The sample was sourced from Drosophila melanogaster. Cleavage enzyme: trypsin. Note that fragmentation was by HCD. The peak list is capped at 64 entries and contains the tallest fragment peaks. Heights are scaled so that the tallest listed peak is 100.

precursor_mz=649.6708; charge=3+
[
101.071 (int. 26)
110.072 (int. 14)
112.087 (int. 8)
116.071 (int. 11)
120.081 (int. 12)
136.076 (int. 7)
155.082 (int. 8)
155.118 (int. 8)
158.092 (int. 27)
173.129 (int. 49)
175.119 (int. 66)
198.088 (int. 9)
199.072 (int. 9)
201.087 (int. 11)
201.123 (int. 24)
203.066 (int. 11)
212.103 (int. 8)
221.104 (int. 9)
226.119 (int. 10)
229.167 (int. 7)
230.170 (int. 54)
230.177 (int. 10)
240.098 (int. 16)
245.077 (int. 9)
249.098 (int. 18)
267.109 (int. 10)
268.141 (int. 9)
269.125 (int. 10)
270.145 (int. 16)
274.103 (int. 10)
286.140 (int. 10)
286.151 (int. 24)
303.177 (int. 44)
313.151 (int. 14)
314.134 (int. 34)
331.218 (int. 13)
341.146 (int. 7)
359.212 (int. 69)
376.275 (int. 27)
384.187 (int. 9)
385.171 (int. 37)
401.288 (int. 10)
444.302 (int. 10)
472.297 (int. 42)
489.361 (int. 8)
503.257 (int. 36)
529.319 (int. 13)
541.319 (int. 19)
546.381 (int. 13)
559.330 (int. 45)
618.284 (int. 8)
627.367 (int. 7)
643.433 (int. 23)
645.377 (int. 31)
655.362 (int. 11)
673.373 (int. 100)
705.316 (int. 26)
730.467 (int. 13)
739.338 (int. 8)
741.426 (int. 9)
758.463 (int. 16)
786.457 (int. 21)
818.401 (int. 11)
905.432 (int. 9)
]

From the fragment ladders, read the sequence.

The precursor ion (m/z 649.6708, charge 3+) has a neutral mass of 1945.991 Da.

Stepping through the y ions from the C-terminus, beginning from water plus a proton (19.018):
y1 175.119: +156.101 = R
y2 303.177: +128.058 = Q
y4 503.257: +200.080 = a gap that fits A + E (order open)
y5 618.284: +115.027 = D
y6 705.316: +87.032 = S
y7 818.401: +113.085 = L/I
y8 905.432: +87.031 = S
From the final y ion to the full peptide (MH+): 1041.57 = unidentified residues

The b ions, taken from the N-terminus, build up from a proton (1.007):
b1 359.212: +358.205 = tentatively E, after taking off the terminal +229.16
b2 472.297: +113.085 = L/I
b3 559.330: +87.033 = S
b4 673.373: +114.043 = N
b5 786.457: +113.084 = L/I

Across the two ladders, b 786.457 to the complement of y 905.432: 256.12 = tentatively Q + Q

So far the sequence reads {358.205}LSNL{256.12}SLSD{200.080}QR, with masses in place of the unread parts. Leu and Ile weigh the same, so both are written L.

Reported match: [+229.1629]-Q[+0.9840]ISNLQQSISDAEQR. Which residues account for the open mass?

358.205 = [+229.1629]-Q[+0.9840] (calculated 358.206)
256.12 = QQ (calculated 256.117)
200.080 = AE (calculated 200.080)
The peptide's calculated mass is 1945.991 Da.

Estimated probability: 99%
Fragment ions:
imm. Q: 101.071
imm. R-NH3: 112.087
y1-NH3: 158.092
internal IS-CO: 173.129
y1: 175.119
internal AE: 201.087
internal IS: 201.123
internal SD: 203.066
intact tag: 230.170
internal SDA: 274.103
y2-NH3: 286.151
y2: 303.177
a1: 331.218
b1: 359.212
a2: 444.302
b2: 472.297
y4: 503.257
b3-H2O: 541.319
b3: 559.330
y5: 618.284
a4: 645.377
b4-H2O: 655.362
b4: 673.373
y6: 705.316
a5: 758.463
b5: 786.457
y7: 818.401
y8: 905.432